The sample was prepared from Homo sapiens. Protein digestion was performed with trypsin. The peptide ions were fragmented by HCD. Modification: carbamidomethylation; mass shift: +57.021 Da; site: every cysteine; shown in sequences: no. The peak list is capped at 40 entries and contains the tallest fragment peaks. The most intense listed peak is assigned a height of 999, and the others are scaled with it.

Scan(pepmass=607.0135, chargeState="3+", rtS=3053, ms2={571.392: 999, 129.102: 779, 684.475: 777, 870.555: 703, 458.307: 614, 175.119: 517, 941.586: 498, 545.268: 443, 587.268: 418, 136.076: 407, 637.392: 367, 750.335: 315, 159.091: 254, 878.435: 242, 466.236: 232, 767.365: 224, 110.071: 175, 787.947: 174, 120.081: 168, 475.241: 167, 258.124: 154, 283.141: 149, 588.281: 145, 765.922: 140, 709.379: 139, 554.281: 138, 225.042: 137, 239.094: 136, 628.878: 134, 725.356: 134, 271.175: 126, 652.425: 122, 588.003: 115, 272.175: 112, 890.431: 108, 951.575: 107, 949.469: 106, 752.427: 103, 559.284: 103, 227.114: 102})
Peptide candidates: {"[Acetyl]-SRTAEYKAWLLGLLR": 0.99}
Modified residues: acetylation on the N-terminus; Molecular formula: C84H135N23O22; Protein match: Glycine N-methyltransferase (GNMT, Q14749); Taxon: Homo sapiens; Neutral mass: 1818.019 Da
Fragment assignments: 175.119 = y1+ | 458.307 = y4+ | 571.392 = y5+ | 684.475 = y6+ | 870.555 = y7+ | 941.586 = y8+ | 750.335 = b6+ | 878.435 = b7+ | 949.469 = b8+ | 475.241 = b8++ | 271.175 = y2-NH3+ | 466.236 = b8-H2O++ | 258.124 = AW internal | 136.076 = imm Y | 159.091 = imm W